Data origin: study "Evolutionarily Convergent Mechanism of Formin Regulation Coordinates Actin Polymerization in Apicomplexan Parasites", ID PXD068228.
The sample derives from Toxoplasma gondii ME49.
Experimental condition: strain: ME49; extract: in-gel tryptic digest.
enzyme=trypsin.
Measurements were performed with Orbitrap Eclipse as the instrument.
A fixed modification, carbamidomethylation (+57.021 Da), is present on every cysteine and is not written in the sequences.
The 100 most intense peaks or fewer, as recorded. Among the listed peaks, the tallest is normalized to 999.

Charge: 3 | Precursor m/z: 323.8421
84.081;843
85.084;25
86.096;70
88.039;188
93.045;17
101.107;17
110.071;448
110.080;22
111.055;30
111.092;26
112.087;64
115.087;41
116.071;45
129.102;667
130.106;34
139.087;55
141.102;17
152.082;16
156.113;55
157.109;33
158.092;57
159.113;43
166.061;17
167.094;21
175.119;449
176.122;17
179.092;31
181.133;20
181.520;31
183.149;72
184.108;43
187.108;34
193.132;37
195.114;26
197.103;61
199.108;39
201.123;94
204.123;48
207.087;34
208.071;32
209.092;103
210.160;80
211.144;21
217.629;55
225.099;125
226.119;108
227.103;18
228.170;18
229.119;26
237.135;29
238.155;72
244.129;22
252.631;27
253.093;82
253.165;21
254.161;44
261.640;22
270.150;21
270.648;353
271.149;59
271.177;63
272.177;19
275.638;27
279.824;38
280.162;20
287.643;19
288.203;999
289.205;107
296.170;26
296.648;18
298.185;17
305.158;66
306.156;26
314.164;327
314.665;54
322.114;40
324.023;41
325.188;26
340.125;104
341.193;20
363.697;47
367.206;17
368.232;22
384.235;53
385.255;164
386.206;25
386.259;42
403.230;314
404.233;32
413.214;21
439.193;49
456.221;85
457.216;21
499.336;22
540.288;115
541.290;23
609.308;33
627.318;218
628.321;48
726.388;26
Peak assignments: 175.119 y1 +R, 288.203 y2 +I, 403.230 y3 +D, 540.288 y4 +H, 270.648 y4++, 627.318 y5 +S, 314.164 y5++, 726.388 y6 +V, 363.697 y6++, 244.129 b2 +DK, 157.109 y1-H2O, 158.092 y1-NH3, 271.177 y2-NH3, 386.206 y3-NH3, 261.640 y4-H2O++, 609.308 y5-H2O, 305.158 y5-H2O++, 226.119 b2-H2O, 227.103 b2-NH3, 275.638 b5-NH3++, 88.039 a1, 159.113 int(VS-CO), 187.108 int(VS), 197.103 int(SH-CO), 201.123 int(DI-CO), 207.087 int(SH-H2O), 225.099 int(SH), 228.170 int(KV), 229.119 int(DI), 253.093 int(HD), 322.114 int(SHD-H2O), 340.125 int(SHD), 439.193 int(VSHD), 84.081 K-NH3 immonium, 86.096 L/I immonium, 101.107 K immonium, 110.071 H immonium, 112.087 R-NH3 immonium, 85.084 K-NH3 immonium isotope, 176.122 y1 isotope, 271.149 y4++ isotope, 289.205 y2 isotope, 314.665 y5++ isotope, 404.233 y3 isotope, 541.290 y4 isotope, 628.321 y5 isotope
Rank 1: DKVSHDIR
Confidence in the match: 98%
Molecular formula: C40H68N14O14 | Mass error: +0.5 ppm | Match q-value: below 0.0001 | Protein match: Prohibitin (TGME49_243950, A0A125YRG3) | Position in protein: 144-151 | Organism: Toxoplasma gondii | Precursor neutral mass: 968.504 Da | Stretches of unproven order: D1-K2